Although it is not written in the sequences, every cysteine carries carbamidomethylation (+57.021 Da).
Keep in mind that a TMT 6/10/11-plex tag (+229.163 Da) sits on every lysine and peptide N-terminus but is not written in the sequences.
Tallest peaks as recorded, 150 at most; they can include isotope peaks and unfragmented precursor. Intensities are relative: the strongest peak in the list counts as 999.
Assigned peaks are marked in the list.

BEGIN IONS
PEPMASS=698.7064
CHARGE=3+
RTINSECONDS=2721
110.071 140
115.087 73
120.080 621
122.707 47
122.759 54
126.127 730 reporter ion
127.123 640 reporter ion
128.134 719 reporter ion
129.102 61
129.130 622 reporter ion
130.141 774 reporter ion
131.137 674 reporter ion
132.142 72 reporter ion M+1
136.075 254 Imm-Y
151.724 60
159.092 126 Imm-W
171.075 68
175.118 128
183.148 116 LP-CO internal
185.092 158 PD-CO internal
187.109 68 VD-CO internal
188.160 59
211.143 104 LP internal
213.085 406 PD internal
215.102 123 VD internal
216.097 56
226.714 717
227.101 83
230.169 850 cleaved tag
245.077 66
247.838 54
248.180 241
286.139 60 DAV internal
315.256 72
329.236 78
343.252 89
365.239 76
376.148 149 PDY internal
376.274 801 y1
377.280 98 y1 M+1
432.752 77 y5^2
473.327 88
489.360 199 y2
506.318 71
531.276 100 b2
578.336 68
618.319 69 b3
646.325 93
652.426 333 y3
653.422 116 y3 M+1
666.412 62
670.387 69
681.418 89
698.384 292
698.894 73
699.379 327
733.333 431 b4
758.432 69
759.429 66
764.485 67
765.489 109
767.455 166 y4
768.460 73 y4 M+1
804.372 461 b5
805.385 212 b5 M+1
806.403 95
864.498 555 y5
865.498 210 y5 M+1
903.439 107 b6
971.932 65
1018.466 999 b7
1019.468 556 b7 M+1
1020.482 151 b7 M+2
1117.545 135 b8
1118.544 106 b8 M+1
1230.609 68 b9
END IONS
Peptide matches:
* WDSDAVDVLPDYLK: 99%
PTMs: only the fixed ones
Theoretical neutral mass: 2093.1087 Da
Matched intensity: 74%
Backbone bonds with an ion: 12 of 13
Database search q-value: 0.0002
Order not shown by the fragments: W1-D2

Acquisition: The origin of the sample is Arabidopsis thaliana. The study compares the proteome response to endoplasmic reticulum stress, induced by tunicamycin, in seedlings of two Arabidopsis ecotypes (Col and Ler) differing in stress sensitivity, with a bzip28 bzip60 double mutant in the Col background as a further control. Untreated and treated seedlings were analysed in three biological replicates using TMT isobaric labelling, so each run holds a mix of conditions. Sample conditions: material: whole seedlings. Cleaved with trypsin. Mass spectrometer Q Exactive, fragmentation HCD.